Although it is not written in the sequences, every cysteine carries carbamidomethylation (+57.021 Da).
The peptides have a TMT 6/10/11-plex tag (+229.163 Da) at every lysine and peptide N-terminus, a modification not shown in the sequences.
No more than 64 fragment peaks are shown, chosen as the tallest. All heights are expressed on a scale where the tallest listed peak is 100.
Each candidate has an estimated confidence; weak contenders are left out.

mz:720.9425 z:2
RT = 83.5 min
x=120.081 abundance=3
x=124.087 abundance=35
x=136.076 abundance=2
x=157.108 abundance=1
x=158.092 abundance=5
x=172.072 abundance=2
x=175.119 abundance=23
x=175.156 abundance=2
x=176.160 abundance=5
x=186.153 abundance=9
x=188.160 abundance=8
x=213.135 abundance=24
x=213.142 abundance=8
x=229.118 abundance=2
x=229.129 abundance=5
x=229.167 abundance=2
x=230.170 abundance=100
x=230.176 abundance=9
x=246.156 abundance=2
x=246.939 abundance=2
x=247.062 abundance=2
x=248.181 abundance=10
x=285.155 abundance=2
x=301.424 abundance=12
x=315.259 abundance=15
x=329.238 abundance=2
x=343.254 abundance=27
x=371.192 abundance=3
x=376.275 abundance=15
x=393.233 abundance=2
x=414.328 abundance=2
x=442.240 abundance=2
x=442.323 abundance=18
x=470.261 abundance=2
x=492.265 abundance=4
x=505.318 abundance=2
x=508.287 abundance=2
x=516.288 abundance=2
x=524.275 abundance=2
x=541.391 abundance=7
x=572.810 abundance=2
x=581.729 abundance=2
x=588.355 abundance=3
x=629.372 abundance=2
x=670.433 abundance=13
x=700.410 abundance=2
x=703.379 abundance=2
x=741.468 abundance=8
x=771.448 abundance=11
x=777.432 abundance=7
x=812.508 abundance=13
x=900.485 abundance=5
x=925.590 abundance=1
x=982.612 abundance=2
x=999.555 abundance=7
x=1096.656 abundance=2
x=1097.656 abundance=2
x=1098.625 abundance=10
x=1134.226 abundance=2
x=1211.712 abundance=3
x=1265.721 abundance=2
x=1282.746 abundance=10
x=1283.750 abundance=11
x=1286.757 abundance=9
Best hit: LVVEAALGNVAR [0.99]
Mass error: +2.9 ppm; From protein: E3 ubiquitin-protein ligase MIB2 (Mib2, Q8R516); Species: Mus musculus; Residues whose order the peaks leave open: none
Assignments: y1-H2O (157.108) | y1-NH3 (158.092) | y1 (175.119) | y2-NH3 (229.129) | intact tag (230.170) | y2 (246.156) | internal-LGN (285.155) | a1 (315.259) | b1 (343.254) | internal-VEAA (371.192) | a2 (414.328) | y4-NH3 (442.240) | b2 (442.323) | y5 (516.288) | b3 (541.391) | y6 (629.372) | b4 (670.433) | y7 (700.410) | b5 (741.468) | y8 (771.448) | b6 (812.508) | y9 (900.485) | b7 (925.590) | b8 (982.612) | y10 (999.555) | b9 (1096.656) | b9 isotope (1097.656) | y11 (1098.625)

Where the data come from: Source organism: Mus musculus. Sample conditions: run type: fraction series; material: hippocampus; time: 12 months of age; extract: RIPA-insoluble fraction (8 M urea, 2% SDS); tmt mix: wild type and N40K transgenic; fraction: 29. The protease used was trypsin. The measurements used Q Exactive HF as the mass spectrometer and HCD for fragmentation.